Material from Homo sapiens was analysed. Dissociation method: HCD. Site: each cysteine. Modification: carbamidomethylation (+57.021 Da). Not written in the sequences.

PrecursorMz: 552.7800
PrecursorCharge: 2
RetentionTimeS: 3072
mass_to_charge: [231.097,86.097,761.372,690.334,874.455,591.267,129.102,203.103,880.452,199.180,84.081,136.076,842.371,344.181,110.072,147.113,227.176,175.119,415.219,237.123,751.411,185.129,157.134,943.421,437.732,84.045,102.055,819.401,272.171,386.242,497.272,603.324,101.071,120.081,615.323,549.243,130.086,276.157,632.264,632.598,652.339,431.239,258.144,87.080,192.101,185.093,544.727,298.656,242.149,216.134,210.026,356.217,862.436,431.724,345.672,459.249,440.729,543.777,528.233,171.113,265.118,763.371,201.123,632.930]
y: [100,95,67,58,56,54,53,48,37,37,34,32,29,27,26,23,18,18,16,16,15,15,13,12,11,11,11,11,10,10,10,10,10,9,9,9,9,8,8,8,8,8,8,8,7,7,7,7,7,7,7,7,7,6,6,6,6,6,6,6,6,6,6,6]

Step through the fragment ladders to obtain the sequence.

The precursor ion (m/z 552.7800, charge 2+) has a neutral mass of 1103.545 Da.

y series read C-terminus first; origin at water plus a proton (19.018):
y1 175.119: +156.101 = R
y3 431.239: +256.120 = perhaps Q + Q
y4 591.267: +160.028 = C(+57.02)
y5 690.334: +99.067 = V
y6 761.372: +71.038 = A
y7 874.455: +113.083 = L/I
What remains between the final y ion and the whole peptide (MH+)? 230.10 = possibly E + T, or M + V (order not shown)

The b ions, taken from the N-terminus, build up from a proton (1.007):
b2 231.097: +230.090 = possibly E + T, or M + V (order not shown)
b3 344.181: +113.084 = L/I
b4 415.219: +71.038 = A

Reading, N- to C-terminus: {230.090}LAVC{256.120}R (unresolved stretches are given as masses). Any L could be I.

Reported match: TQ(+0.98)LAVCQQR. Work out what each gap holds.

TQ(+0.98) accounts for the 230.090 gap (calc. 230.090).
QQ accounts for the 256.120 gap (calc. 256.117).
Total: 1103.539 Da calculated, 1103.545 Da from the precursor.

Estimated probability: 99%
Ions assigned:
84.045  imm(Q-NH3)
86.097  imm(L/I)
101.071  imm(Q)
157.134  internal-LA-CO
171.113  internal-AV
175.119  y1
185.129  internal-LA
203.103  a2
231.097  b2
344.181  b3
345.672  y5++
415.219  b4
431.239  y3
437.732  y7++
543.777  precursor-H2O++
591.267  y4
690.334  y5
761.372  y6
874.455  y7